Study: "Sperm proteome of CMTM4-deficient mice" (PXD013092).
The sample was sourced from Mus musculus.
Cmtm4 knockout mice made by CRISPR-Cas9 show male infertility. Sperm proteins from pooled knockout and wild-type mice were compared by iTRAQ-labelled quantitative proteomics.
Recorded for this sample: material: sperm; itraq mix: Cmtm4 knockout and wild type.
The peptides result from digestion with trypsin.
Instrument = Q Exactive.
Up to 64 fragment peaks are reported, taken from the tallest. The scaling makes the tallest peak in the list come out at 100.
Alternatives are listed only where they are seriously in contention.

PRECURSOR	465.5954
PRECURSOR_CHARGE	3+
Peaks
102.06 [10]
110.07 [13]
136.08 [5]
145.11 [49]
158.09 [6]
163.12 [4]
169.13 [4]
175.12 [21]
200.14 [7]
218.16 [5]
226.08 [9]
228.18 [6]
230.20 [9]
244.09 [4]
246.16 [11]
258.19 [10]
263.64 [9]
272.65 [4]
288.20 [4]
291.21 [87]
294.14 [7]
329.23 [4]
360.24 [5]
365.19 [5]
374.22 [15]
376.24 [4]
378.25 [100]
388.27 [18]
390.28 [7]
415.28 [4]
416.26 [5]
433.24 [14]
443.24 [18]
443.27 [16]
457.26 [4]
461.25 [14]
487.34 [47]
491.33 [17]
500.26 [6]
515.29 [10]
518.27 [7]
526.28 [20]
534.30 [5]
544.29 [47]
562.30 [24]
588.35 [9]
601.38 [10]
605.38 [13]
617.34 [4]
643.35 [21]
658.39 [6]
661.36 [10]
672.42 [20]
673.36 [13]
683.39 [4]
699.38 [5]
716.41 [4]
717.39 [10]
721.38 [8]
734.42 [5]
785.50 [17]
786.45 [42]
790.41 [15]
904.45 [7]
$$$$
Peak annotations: 291.21 [y1 +K(itraq4)]; 378.25 [y2 +S]; 491.33 [y3 +L]; 605.38 [y4 +N]; 734.42 [y5 +E]; 246.16 [b1 +(itraq4)-T]; 374.22 [b2 +Q]; 461.25 [b3 +S]; 562.30 [b4 +T]; 661.36 [b5 +V]; 790.41 [b6 +E]; 904.45 [b7 +N]; 360.24 [y2-18]; 588.35 [y4-17]; 716.41 [y5-18]; 717.39 [y5-17]; 443.24 [b3-18]; 544.29 [b4-18]; 643.35 [b5-18]; 218.16 [a1]; 534.30 [a4]; 226.08 [int EN-18]; 244.09 [int EN]; 102.06 [immonium E]; 145.11 [intact tag]
Likeliest peptide: (itraq4)-TQSTVENLSK(itraq4)
ID confidence: 99%
Modified residues: an iTRAQ 4-plex tag on the N-terminus and an iTRAQ 4-plex tag on K10
Calculated monoisotopic mass: 1393.7656 Da
Mass error: -0.9 ppm
Matched intensity: 56%
Backbone bonds with an ion: 9 of 9
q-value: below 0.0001
Order not fixed by the main ion series: none